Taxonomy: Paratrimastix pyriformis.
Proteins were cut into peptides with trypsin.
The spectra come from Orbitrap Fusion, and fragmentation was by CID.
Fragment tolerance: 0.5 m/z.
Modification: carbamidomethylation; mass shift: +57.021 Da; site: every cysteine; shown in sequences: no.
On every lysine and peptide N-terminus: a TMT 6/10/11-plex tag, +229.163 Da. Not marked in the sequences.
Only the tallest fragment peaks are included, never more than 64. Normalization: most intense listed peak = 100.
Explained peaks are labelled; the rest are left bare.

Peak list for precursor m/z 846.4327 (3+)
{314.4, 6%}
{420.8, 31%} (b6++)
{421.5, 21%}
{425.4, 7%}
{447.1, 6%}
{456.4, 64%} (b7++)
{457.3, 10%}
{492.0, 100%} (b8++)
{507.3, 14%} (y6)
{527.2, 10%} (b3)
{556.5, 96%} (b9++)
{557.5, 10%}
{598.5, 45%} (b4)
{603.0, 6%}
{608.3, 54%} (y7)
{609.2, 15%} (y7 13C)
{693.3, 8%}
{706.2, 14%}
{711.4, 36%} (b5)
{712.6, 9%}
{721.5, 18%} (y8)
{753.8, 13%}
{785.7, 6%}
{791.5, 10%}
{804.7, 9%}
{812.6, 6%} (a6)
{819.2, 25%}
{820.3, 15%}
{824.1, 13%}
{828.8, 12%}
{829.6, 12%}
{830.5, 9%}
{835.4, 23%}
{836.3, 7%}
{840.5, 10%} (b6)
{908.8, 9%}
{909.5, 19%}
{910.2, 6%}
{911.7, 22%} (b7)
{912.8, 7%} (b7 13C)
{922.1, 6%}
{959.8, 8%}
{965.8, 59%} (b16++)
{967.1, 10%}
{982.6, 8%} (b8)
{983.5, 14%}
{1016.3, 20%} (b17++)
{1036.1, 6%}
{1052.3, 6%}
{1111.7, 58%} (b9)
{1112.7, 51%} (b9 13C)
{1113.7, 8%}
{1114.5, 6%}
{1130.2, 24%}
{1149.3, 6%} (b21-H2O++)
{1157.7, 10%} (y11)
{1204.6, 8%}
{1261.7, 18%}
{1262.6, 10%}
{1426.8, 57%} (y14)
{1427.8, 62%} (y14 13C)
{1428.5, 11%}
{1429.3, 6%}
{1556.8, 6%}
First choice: SPLALEAAEPGDCYLITGGLGGF [99%]
Modified residues: only the fixed ones
Monoisotopic mass: 2536.2722 Da
Mass error: +1.6 ppm
Bond coverage: 11 of 22
Protein match: 6-deoxyerythronolide-B synthase EryA1 (PAPYR_2110, A0ABQ8UUU9)
Location: 2043-2065
Taxon: Paratrimastix pyriformis
Measured neutral mass: 2536.276 Da
Peptide ends: one end was not made by the enzyme
Residues whose order the peaks leave open: S1-L3, P10-D12, C13-L15, G18-F23